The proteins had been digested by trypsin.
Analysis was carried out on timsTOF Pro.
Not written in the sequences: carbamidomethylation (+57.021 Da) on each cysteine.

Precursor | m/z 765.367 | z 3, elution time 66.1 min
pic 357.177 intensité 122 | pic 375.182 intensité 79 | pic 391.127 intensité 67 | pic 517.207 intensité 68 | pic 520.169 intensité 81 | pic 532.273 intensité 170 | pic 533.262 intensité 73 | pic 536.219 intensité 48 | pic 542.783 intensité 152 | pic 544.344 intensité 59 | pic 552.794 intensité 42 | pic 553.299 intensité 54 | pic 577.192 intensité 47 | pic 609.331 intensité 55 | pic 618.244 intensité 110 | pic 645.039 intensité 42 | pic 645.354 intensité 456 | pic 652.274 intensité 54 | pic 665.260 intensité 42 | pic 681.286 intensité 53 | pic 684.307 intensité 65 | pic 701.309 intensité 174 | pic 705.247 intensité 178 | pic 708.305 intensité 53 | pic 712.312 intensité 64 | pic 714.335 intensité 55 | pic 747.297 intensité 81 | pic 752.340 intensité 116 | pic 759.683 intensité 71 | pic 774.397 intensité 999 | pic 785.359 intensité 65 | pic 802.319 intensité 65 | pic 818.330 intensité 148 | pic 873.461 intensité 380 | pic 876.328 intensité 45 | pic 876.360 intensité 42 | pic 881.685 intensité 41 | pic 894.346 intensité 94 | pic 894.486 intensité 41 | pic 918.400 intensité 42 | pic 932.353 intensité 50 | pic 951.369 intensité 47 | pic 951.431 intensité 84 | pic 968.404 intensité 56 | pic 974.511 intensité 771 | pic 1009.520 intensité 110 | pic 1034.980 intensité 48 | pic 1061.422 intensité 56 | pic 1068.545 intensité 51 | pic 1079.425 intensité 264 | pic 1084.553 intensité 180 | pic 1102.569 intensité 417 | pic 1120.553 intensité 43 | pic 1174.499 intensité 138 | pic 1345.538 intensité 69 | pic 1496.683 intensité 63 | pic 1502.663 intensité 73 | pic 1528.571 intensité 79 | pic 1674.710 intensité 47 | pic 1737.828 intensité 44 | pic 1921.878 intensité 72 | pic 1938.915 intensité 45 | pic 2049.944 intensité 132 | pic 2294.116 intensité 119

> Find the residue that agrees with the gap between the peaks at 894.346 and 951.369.
Observed 57.023, residue mass 57.021, matched to glycine (G).

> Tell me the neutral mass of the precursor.
Neutral mass = 3 × (m/z − 1.00728) = 2293.079 Da.

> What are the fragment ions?
* 532.273 = y4
* 645.354 = y5 +L
* 774.397 = y6 +E
* 873.461 = y7 +V
* 974.511 = y8 +T
* 1102.569 = y9 +Q
* 375.182 = b4
* 894.346 = b8
* 951.369 = b9 +G
* 1079.425 = b10 +Q
* 1084.553 = y9-H2O
* 542.783 = y9-H2O++
* 357.177 = b4-H2O
* 517.207 = b5-H2O
* 747.297 = b7-H2O
* 876.328 = b8-H2O
* 1061.422 = b10-H2O
* 1174.499 = b11-H2O
* 1502.663 = b14-H2O
* 759.683 = prec-NH3+++
* 391.127 = internal CTE
* 520.169 = internal CTEE

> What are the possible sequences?
SSTVCTEEGQIQTVELEVER
Estimated probability: 99%

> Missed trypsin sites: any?
It has none.

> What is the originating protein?
Complement 4B (Chido blood group) (LOC110506677, A0A8K9V0M4, Oncorhynchus mykiss), residues 70 to 89; number of other genes with the same peptide: 10.

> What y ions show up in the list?
y4, y5, y6, y7, y8 and y9.